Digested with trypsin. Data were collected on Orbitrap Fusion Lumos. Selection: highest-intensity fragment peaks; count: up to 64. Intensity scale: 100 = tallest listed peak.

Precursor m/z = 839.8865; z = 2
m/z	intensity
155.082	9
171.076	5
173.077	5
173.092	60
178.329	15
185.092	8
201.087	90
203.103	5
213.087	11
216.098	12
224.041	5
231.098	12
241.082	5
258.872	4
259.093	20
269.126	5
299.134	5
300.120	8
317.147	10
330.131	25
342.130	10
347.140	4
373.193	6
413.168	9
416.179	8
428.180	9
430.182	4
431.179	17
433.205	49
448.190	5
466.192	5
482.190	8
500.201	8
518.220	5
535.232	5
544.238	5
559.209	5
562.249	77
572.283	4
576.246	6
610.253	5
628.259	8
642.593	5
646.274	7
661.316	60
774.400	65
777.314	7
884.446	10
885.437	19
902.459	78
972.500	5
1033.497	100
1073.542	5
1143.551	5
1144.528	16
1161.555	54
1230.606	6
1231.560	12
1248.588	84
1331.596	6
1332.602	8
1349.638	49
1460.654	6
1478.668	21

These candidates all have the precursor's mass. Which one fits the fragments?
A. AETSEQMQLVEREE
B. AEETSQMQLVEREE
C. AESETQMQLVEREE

Answer: B

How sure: 99%
Assignments:
173.09  a2
201.09  b2
203.10  int ET-CO
213.09  int ET-H2O
216.10  int SQ
231.10  int ET
259.09  y2-H2O
299.13  int TSQ-H2O
317.15  int TSQ
330.13  b3
347.14  int SQM
373.19  int MQL
413.17  b4-H2O
416.18  y3-NH3
431.18  b4
433.21  y3
448.19  int TSQM
500.20  b5-H2O
544.24  y4-H2O
562.25  y4
572.28  y9-H2O++
628.26  b6-H2O
646.27  b6
661.32  y5
774.40  y6
777.31  b7
884.45  y7-H2O
885.44  y7-NH3
902.46  y7
1033.50  y8
1143.55  y9-H2O
1144.53  y9-NH3
1161.56  y9
1231.56  y10-NH3
1248.59  y10
1332.60  y11-NH3
1349.64  y11
1478.67  y12